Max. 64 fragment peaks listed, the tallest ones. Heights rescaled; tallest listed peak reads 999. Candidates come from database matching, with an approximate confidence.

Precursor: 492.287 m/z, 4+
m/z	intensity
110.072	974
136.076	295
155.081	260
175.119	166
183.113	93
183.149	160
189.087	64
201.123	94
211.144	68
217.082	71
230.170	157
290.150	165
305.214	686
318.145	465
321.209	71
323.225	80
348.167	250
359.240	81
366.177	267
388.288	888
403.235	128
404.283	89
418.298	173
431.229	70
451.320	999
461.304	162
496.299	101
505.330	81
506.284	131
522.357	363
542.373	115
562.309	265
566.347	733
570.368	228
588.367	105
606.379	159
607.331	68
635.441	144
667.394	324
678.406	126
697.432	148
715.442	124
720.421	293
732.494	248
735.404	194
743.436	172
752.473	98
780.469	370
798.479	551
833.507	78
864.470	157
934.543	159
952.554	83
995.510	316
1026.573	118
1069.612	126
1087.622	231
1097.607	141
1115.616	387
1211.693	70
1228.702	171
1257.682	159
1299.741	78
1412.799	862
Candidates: {"EVHK[TMTpro]PGYLATDK[TMTpro]": 0.99}
Mods: a TMTpro tag on K4 and a TMTpro tag on K12 | Elemental formula: C77[13C]14H146N18[15N]4O25 | Theoretical neutral mass: 1965.1181 Da | Matched intensity: 55% | Backbone bonds with an ion: 8 of 11 | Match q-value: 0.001 | Protein: Moesin (MSN, A0A9F2WEY8) | Species: Python bivittatus | Measured neutral mass: 1965.119 Da | Stretches of unproven order: E1-H3, P5-G6
What each peak is:
immonium H	110.072
immonium Y	136.076
internal-PG	155.081
internal-TD-CO	189.087
a(2)	201.123
internal-TD	217.082
tag ion	305.214
internal-PGY	318.145
b(3)-H2O	348.167
b(3)	366.177
internal-PGYL	431.229
y(1)	451.320
internal-HK[TMTpro]-CO	542.373
y(2)	566.347
internal-HK[TMTpro]	570.368
y(3)	667.394
y(4)-H2O	720.421
b(4)-H2O	780.469
b(4)	798.479
y(5)-H2O	833.507
b(6)-H2O	934.543
b(6)	952.554
a(7)	1087.622
b(7)-H2O	1097.607
b(7)	1115.616
b(8)	1228.702
b(9)	1299.741

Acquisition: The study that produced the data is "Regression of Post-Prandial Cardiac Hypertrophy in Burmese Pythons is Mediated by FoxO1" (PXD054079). Taxonomy: Python bivittatus. Sample details: material: heart ventricle tissue; mixed: pooled feeding timepoints (TMT multiplex). Proteins were proteolysed with trypsin. Acquired on Q Exactive HF-X. Fragment m/z values are singly charged equivalents where a charge could be assigned, and as recorded otherwise.